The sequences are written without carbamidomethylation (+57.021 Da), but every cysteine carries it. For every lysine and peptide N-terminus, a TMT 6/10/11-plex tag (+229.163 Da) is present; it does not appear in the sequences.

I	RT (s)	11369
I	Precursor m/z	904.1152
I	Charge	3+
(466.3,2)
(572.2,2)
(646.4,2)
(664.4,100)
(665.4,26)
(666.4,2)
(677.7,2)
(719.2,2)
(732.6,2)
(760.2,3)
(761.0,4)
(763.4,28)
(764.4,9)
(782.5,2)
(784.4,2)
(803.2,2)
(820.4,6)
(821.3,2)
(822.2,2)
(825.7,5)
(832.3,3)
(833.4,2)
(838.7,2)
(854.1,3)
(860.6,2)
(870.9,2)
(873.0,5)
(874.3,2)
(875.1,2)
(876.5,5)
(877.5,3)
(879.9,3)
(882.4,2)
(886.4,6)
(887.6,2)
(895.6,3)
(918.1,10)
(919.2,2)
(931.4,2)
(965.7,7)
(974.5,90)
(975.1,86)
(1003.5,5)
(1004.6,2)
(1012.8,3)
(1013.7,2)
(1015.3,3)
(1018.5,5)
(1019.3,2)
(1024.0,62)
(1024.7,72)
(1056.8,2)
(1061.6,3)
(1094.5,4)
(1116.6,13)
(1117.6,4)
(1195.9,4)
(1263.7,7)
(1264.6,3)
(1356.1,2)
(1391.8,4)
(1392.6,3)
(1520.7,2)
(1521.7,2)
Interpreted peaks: 646.4 = y5-H2O | 664.4 = y5 | 665.4 = y5 M+1 | 761.0 = b11++ | 763.4 = y6 | 764.4 = y6 M+1 | 876.5 = y7 | 877.5 = y7 M+1 | 918.1 = b14++ | 965.7 = b15-H2O++ | 974.5 = b15++ | 1024.0 = b16++ | 1061.6 = y9 | 1116.6 = b8 | 1117.6 = b8 M+1 | 1263.7 = b9 | 1264.6 = b9 M+1 | 1391.8 = b10 | 1392.6 = b10 M+1 | 1520.7 = b11 | 1521.7 = b11 M+1
Call: LGQCDAEIFQEEGQIVPTYQR - 0.99
Chemical formula: C115[13C]4H185N30[15N]O39S
Theoretical neutral mass: 2709.3271 Da
Explained intensity: 59%
Cleavages seen: 8 of 20
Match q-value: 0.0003
Taxon: Rattus norvegicus

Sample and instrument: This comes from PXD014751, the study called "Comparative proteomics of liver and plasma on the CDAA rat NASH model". Derived from Rattus norvegicus. The sample: strain: Han Wistar (RjHan:WI); time: 12 weeks on diet; diet: CDAA and CSAA animals mixed in one TMT plex. Enzymatic digestion was performed using trypsin. Peptides were fragmented with CID and the spectra were recorded on Orbitrap Fusion Lumos. Low-resolution MS/MS; allow 0.5 m/z on fragment masses.